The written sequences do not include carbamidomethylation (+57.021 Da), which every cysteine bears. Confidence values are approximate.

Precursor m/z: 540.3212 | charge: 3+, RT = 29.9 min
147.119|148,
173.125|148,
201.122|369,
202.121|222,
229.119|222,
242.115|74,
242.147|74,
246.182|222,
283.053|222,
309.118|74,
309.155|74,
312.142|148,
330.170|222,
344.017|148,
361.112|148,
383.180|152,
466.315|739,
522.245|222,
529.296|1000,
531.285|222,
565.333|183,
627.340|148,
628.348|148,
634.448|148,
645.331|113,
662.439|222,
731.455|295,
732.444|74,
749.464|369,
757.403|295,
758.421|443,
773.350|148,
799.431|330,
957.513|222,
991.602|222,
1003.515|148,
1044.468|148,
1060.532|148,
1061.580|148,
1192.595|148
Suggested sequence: RPLVPVSIEVPADVK
ID confidence: 0.99
Modifications: none
Chemical formula: C74H127N19O21
Monoisotopic mass: 1617.9454 Da
Mass error: -2.2 ppm
Protein match: phosphoenolpyruvate carboxylase (LOC101496857, A0A1S2XXY8)
Taxon: Cicer arietinum
Measured neutral mass: 1617.942 Da
Fragment assignments: internal SI at 201.12; internal EV at 229.12; y2 at 246.18; b4 at 466.32; y5 at 529.30; b6 at 662.44; b7-H2O at 731.46; b7-NH3 at 732.44; b7 at 749.46; y7 at 757.40; y9 at 957.51; b9 at 991.60

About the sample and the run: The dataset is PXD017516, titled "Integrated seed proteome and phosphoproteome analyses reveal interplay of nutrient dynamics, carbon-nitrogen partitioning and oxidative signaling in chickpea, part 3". Species: Cicer arietinum. Cleavage enzyme: trypsin. Instrument = TripleTOF 6600.